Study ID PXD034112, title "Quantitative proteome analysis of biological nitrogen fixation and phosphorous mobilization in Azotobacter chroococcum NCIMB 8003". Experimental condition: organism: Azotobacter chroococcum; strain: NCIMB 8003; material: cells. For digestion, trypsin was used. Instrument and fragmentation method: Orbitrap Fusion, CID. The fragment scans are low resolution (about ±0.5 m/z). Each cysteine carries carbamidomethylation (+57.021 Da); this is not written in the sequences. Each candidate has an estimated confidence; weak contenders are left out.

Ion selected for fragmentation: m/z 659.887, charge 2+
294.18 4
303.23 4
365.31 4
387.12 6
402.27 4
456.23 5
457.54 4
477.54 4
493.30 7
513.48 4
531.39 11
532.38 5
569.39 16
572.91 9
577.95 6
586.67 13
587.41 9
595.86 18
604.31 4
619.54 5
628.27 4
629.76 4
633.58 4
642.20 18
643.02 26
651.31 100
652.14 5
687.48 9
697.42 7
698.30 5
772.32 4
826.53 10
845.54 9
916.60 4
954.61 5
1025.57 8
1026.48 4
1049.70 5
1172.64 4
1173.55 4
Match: LRGELKEQAFK (prob. 0.99)
Elemental formula: C59H99N17O17 | Explained intensity: 52% | Bond coverage: 8 of 10 | Precursor neutral mass: 1317.759 Da | Order not shown by the fragments: L1-R2, G3-E4
Matched peaks:
294.18 4 y2
303.23 4 unassigned
365.31 4 y3
387.12 6 unassigned
402.27 4 unassigned
456.23 5 b4
457.54 4 unassigned
477.54 4 unassigned
493.30 7 y4
513.48 4 unassigned
531.39 11 unassigned
532.38 5 unassigned
569.39 16 b5
572.91 9 unassigned
577.95 6 unassigned
586.67 13 unassigned
587.41 9 unassigned
595.86 18 unassigned
604.31 4 y5-H2O
619.54 5 unassigned
628.27 4 unassigned
629.76 4 unassigned
633.58 4 unassigned
642.20 18 unassigned
643.02 26 unassigned
651.31 100 parent-H2O^2
652.14 5 unassigned
687.48 9 unassigned
697.42 7 b6
698.30 5 unassigned
772.32 4 unassigned
826.53 10 b7
845.54 9 y7-H2O
916.60 4 unassigned
954.61 5 b8
1025.57 8 b9
1026.48 4 b9+i
1049.70 5 y9
1172.64 4 b10
1173.55 4 b10+i